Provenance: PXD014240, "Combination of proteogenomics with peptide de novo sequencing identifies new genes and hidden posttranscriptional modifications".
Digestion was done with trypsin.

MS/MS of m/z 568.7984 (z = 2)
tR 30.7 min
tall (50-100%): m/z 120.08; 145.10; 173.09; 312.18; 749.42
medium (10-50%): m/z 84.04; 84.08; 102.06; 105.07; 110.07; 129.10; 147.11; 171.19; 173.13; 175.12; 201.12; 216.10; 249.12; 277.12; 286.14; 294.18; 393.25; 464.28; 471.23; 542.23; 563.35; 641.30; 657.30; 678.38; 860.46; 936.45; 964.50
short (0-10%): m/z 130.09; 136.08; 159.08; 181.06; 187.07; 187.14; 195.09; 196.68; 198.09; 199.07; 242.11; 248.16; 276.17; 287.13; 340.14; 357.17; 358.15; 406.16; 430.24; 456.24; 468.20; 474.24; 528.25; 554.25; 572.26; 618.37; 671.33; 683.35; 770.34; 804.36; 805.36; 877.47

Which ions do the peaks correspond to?
147.11 [y1], 294.18 [y2], 393.25 [y3], 464.28 [y4], 563.35 [y5], 678.38 [y6], 749.42 [y7], 877.47 [y8], 964.50 [y9], 173.09 [b2], 129.10 [y1-H2O], 130.09 [y1-NH3], 276.17 [y2-H2O], 430.24 [y8-H2O++], 474.24 [y9-NH3++], 242.11 [b3-H2O], 145.10 [a2], 159.08 [internal AS], 187.07 [internal AD], 198.09 [internal SQ-H2O], 216.10 [internal SQ], 286.14 [internal ADV], 287.13 [internal ASQ], 357.17 [internal ADVA], 84.04 [imm(Q-NH3)], 84.08 [imm(K-NH3)], 120.08 [imm(F)]

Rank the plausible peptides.
TASQADVAVFK
How sure: 90%

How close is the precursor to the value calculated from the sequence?
Calculated m/z: 568.8009; error: -4.5 ppm.